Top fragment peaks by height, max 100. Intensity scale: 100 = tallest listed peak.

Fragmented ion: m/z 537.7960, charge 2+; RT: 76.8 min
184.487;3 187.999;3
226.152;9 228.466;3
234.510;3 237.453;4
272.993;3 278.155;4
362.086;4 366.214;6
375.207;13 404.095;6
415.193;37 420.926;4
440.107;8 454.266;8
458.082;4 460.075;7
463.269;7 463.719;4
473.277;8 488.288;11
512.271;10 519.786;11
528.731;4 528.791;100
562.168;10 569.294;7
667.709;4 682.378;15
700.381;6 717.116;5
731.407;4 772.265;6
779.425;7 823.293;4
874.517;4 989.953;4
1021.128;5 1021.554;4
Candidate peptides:
#1 ETIKDLPKM	almost certain, 99%
PTMs: none
Formula: C47H83N11O15S
Cleavages seen: 6 of 8
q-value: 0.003
Protein match: TBC1 domain family member 9B (TBC1D9B, Q66K14)
Fragment assignments:
528.791 p-H2O++
682.378 b6-H2O
375.207 y3
488.288 y4
226.152 int(PK)
473.277 y8++
454.266 b4-H2O
463.269 b8++
779.425 b7-H2O
569.294 b5-H2O
366.214 y6++
700.381 b6
731.407 y6
278.155 y2

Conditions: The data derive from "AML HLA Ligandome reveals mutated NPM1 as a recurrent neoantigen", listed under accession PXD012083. Organism of origin: Homo sapiens. Sample details: material: peripheral blood mononuclear cells; clinical group: acute myeloid leukemia; extract: HLA-bound peptides (immunoprecipitation). Undigested sample; no protease applied. For these spectra the fragmentation method was CID.